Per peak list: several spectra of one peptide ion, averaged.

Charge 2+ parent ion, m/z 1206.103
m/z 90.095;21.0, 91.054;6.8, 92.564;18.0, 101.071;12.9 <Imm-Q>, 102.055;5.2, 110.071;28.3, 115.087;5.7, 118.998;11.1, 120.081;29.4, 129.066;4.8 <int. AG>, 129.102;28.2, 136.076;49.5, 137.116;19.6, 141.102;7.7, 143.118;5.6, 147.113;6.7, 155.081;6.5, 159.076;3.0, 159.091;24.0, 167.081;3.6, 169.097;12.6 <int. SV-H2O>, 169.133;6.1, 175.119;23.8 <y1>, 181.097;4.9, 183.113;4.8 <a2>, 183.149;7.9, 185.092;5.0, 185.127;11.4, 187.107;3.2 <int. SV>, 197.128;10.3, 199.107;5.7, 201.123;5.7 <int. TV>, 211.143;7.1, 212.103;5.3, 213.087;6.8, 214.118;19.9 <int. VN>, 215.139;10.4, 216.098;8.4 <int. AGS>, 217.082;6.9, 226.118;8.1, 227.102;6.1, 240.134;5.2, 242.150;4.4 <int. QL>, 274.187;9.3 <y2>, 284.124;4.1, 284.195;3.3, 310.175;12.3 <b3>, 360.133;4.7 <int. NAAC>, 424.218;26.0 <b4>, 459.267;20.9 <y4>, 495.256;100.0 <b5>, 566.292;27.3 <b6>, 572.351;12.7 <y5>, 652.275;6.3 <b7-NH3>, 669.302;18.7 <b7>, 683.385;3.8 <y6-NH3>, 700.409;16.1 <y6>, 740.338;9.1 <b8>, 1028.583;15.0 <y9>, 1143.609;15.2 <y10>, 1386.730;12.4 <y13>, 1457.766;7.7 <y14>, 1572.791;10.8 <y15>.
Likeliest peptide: E(-18.01)VVNAACAVDAGSVDQTVQLGQVR
Estimated confidence: 0.99
Molecular formula: C100H167N31O36S
Calculated monoisotopic mass: 2410.1911 Da
Backbone bonds with an ion: 16 of 23
Order taken from the database: E1-V3, G12-V14, Q16-V18, G21-Q22

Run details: This sample is of Escherichia coli origin. Method used for fragmentation: HCD.